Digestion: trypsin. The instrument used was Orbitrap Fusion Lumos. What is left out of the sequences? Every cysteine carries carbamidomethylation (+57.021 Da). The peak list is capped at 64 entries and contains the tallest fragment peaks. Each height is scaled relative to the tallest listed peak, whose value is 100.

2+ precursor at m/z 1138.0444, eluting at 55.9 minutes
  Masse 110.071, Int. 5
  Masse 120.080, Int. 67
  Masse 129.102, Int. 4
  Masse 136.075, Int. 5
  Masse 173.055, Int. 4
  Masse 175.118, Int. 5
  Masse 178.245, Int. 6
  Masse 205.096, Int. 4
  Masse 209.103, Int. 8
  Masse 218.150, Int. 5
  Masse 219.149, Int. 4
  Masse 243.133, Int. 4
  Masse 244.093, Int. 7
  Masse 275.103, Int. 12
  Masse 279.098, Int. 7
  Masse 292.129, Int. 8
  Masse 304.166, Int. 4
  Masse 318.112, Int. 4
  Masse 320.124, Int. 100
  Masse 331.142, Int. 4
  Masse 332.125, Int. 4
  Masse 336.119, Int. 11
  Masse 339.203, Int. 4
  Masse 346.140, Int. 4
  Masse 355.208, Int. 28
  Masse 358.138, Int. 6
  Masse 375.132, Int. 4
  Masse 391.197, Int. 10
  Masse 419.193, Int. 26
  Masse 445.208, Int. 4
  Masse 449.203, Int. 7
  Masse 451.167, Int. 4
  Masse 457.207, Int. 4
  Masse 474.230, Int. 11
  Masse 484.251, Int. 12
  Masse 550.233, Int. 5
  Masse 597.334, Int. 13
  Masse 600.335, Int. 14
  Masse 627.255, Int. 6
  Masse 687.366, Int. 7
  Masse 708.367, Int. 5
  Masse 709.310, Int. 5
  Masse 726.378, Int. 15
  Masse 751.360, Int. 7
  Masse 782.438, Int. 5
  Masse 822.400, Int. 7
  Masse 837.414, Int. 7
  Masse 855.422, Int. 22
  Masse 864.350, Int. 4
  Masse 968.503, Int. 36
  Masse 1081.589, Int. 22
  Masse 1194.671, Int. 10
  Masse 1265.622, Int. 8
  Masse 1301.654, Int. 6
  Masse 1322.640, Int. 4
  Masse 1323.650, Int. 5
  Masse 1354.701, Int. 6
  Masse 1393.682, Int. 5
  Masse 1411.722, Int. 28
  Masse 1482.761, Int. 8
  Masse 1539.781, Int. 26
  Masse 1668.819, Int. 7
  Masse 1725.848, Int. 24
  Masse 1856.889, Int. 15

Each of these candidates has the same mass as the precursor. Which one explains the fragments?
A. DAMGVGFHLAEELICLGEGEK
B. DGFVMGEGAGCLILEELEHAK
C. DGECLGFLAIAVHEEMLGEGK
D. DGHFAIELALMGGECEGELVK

Selected: B, DGFVMGEGAGCLILEELEHAK. b and y ions matched: 2 for A, 21 for B, 1 for C and 1 for D.

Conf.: firm, 99%
Ions assigned: {"110.071": "imm. H", "120.080": "imm. F", "129.102": "y1-H2O", "173.055": "b2", "205.096": "internal-GF", "209.103": "internal-HA", "218.150": "y2", "243.133": "internal-LE", "244.093": "internal-GEG", "292.129": "a3", "304.166": "internal-GFV", "318.112": "internal-MGE", "320.124": "b3", "331.142": "internal-GCL", "355.208": "y3", "375.132": "internal-MGEG", "391.197": "a4", "419.193": "b4", "484.251": "y4", "550.233": "b5", "597.334": "y5", "708.367": "y6-H2O", "726.378": "y6", "837.414": "y7-H2O", "855.422": "y7", "864.350": "b9", "968.503": "y8", "1081.589": "y9", "1194.671": "y10", "1354.701": "y11", "1411.722": "y12", "1482.761": "y13", "1539.781": "y14", "1668.819": "y15", "1725.848": "y16", "1856.889": "y17"}
Probable second peptide in the scan: DYGLYVYVTEDGLVSPQIDK [z=2] - b2 279.098, b3 336.119, b4 449.203, y5 600.335, y6 687.366, y12 1301.654